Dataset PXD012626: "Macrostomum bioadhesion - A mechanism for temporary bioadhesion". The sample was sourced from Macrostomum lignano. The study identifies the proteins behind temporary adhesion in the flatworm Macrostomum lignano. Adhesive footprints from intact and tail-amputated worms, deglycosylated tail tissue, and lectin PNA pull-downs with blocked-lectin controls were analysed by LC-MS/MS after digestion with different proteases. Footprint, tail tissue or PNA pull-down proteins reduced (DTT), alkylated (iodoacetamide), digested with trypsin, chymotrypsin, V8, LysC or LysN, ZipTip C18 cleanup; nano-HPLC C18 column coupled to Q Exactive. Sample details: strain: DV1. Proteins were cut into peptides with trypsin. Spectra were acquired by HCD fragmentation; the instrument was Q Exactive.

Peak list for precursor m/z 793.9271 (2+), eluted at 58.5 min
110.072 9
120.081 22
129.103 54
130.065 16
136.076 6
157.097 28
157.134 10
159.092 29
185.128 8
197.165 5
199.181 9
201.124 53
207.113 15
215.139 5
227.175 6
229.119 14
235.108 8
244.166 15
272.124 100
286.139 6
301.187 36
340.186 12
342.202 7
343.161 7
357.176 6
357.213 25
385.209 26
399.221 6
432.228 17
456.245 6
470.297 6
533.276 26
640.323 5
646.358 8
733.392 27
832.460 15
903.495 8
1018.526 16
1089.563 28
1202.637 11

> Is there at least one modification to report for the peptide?
Nope.

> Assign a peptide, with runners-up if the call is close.
1. GVDILADAVSITMGPK | 99%

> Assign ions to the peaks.
b3 = 272.12, a2 = 129.10, internal-SI = 201.12, y3 = 301.19, b2 = 157.10, y11 = 1089.56, y7 = 733.39, b4 = 385.21, y5 = 533.28, a4 = 357.21, y4 = 432.23, y10 = 1018.53, y8 = 832.46, y2 = 244.17, internal-DI = 229.12, y12 = 1202.64, internal-LA-CO = 157.13, internal-IL-CO = 199.18, y9 = 903.50, y6 = 646.36, internal-LA = 185.13, internal-DIL = 342.20, internal-IL = 227.18, internal-DAV = 286.14, internal-ADAV = 357.18, internal-IT = 215.14

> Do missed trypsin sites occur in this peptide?
No missed cleavages.

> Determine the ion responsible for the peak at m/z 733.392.
The peak at m/z 733.392 is assigned to y7, which represents the last 7 residues (SITMGPK), charge 1+.